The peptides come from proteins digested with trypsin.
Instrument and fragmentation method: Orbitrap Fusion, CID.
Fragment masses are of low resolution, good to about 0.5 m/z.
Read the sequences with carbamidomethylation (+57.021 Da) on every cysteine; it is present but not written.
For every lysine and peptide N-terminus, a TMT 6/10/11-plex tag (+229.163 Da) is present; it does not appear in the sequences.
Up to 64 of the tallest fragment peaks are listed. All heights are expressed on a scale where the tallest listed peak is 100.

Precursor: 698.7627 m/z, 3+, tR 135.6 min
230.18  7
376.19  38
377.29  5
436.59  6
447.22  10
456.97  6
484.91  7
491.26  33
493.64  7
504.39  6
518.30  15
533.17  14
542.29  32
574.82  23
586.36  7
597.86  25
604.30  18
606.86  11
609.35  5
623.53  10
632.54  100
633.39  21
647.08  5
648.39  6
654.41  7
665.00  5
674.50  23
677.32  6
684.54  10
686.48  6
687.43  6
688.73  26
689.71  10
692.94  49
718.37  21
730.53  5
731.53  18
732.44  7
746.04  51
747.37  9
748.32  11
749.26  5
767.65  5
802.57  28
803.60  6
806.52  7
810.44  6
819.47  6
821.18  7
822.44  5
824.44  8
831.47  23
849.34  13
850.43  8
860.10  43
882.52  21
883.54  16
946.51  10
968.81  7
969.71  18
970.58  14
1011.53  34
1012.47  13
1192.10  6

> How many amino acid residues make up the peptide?
12 amino acid residues.

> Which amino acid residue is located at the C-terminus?
The residue is lysine (K).

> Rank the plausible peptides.
1. KLTAYLDLNLDK (0.99)

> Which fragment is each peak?
376.19 (y1); 491.26 (y2); 604.30 (y3); 718.37 (y4); 831.47 (y5); 946.51 (y6); 518.30 (b5^2); 574.82 (b6^2); 632.54 (b7^2); 746.04 (b9^2); 802.57 (b10^2); 860.10 (b11^2); 586.36 (y3-H2O); 623.53 (b7-H2O^2); 688.73 (b8^2 or y10-H2O^2); 692.94 (prec-H2O^3); 377.29 (y1 M+1)